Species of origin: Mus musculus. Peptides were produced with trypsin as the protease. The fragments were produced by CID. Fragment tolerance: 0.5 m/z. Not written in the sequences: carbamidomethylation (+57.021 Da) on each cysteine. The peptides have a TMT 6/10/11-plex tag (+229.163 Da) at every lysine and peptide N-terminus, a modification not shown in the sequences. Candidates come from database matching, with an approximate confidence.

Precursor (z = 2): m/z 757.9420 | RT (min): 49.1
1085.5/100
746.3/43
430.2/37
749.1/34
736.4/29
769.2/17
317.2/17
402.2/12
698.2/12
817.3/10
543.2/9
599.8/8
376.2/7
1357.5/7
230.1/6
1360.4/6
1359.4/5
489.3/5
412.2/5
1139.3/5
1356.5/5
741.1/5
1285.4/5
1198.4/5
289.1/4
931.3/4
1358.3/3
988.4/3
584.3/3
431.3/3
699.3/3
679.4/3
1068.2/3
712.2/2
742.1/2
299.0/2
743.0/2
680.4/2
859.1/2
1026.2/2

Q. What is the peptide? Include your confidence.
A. SLPGNAPCLK
Est. probability: 0.99

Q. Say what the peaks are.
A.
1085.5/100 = y8
746.3/43 = y4
430.2/37 = b2
749.1/34 = precursor-H2O²⁺
736.4/29 = ?
769.2/17 = b6
317.2/17 = b1
402.2/12 = a2
698.2/12 = b5
817.3/10 = y5
543.2/9 = y8²⁺
599.8/8 = y9²⁺
376.2/7 = y1
1357.5/7 = ?
230.1/6 = ?
1360.4/6 = ?
1359.4/5 = ?
489.3/5 = y2
412.2/5 = b2-H2O
1139.3/5 = b9
1356.5/5 = ?
741.1/5 = ?
1285.4/5 = ?
1198.4/5 = y9
289.1/4 = a1
931.3/4 = y6
1358.3/3 = ?
988.4/3 = y7
584.3/3 = b4
431.3/3 = b2+i
699.3/3 = b5+i
679.4/3 = ?
1068.2/3 = ?
712.2/2 = ?
742.1/2 = ?
299.0/2 = ?
743.0/2 = ?
680.4/2 = ?
859.1/2 = ?
1026.2/2 = b8

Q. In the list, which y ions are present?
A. y1, y2, y4, y5, y6, y7, y8 and y9.

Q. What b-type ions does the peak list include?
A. b1, b2, b4, b5, b6, b8 and b9.